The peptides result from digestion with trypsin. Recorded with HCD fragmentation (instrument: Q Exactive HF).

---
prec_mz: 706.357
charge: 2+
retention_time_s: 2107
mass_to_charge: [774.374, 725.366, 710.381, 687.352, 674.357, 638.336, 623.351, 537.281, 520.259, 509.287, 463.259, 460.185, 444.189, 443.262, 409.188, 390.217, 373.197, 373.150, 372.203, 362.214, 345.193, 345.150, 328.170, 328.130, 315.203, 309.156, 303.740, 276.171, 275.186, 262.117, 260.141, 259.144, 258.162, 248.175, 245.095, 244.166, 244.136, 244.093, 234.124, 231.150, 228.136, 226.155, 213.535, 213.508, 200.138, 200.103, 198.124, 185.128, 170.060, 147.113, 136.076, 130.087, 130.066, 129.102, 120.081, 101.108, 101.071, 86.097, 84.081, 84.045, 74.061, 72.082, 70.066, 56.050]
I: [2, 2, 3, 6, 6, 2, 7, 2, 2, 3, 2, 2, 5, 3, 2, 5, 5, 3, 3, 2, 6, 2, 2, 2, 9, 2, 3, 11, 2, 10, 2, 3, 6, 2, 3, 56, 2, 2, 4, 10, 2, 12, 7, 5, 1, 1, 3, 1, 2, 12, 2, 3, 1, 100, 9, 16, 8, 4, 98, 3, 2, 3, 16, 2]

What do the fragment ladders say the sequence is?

With m/z 706.357 and charge 2+, the precursor has a neutral mass of 1410.699 Da.

y ions, from the C-terminus, starting at water plus a proton (19.018):
y1 147.113: +128.095 = K
y2 244.166: +97.053 = P
y3 315.203: +71.037 = A
y4 443.262: +128.059 = Q
y6 687.352: +244.090 = a gap that fits M(+15.99) + P (order open)
y7 774.374: +87.022 = S
Delta mass, final y ion to intact peptide (MH+): 637.33 = a gap (residues unknown)

b series, read from the N-terminus, beginning at a proton (1.007):
b2 276.171: +275.164 = a gap that fits F + K (order open)
b3 390.217: +114.046 = N
b4 537.281: +147.064 = F
b5 638.336: +101.055 = T
b6 725.366: +87.030 = S

Result: {275.164}NFTS{244.090}QAPK, incomplete where a mass is shown.

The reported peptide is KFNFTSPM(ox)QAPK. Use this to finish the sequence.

275.164 = KF (calculated 275.163)
244.090 = PM(ox) (calculated 244.088)
Total: 1410.697 Da calculated, 1410.699 Da from the precursor.

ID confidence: near certain, 99%
Fragment assignments: y1-18 (129.10) | immonium K-17 (84.08) | y2 (244.17) | a1 (101.11) | immonium P (70.07) | y2-18 (226.16) | y1 (147.11) | b2 (276.17) | immonium F (120.08) | y3 (315.20) | immonium Q (101.07) | y6-64 (623.35) | y6 (687.35) | parent-64^2 (674.36) | b2-18 (258.16) | b3 (390.22) | internal PM(ox)QA (444.19) | a4 (509.29) | y4 (443.26) | b3-18 (372.20) | immonium Q-17 (84.05) | y7-64 (710.38) | y1-17 (130.09) | b2-17 (259.14) | immonium T (74.06) | a2 (248.18) | y7 (774.37) | b5 (638.34) | b4 (537.28) | internal SPM(ox)Q (460.19) | internal FNF (409.19) | b6 (725.37) | b4-17 (520.26) | a3 (362.21)